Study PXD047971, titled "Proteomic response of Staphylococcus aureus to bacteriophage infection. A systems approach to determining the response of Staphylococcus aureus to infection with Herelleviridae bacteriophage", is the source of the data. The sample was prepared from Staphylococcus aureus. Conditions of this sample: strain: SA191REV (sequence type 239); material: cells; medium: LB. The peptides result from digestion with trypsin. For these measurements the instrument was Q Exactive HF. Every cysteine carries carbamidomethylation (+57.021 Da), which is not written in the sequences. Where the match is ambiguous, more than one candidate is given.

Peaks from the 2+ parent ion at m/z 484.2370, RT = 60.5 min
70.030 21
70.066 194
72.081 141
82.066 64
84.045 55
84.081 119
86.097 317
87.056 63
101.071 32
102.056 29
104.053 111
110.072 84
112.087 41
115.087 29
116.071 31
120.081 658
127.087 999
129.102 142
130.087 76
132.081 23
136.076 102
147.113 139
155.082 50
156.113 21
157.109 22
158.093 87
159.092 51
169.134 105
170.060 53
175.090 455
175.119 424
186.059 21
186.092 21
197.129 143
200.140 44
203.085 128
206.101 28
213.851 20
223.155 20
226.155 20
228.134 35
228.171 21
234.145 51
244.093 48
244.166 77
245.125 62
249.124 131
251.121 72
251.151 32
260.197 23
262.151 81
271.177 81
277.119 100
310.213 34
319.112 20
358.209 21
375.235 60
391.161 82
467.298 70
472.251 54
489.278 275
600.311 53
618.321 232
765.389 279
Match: AMFENLSR (almost certain, 99%)
Error: +0.2 ppm; Bond coverage: 6 of 7; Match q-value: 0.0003; Precursor neutral mass: 966.459 Da
Peak identities: {"Imm-E-H2O": 84.045, "Imm-L/I": 86.097, "Imm-N": 87.056, "Imm-E": 102.056, "Imm-M": 104.053, "Imm-R-NH3": 112.087, "Imm-F": 120.081, "y1-H2O+": 157.109, "y1-NH3+": 158.093, "a2+": 175.090, "y1+": 175.119, "int NL-CO": 200.140, "b2+": 203.085, "int NL": 228.134, "int EN": 244.093, "y2-NH3+": 245.125, "int FE-CO": 249.124, "y2+": 262.151, "int FE": 277.119, "y3-NH3+": 358.209, "y3+": 375.235, "int FEN": 391.161, "y4-NH3+": 472.251, "y4+": 489.278, "y5-H2O+": 600.311, "y5+": 618.321, "y6+": 765.389}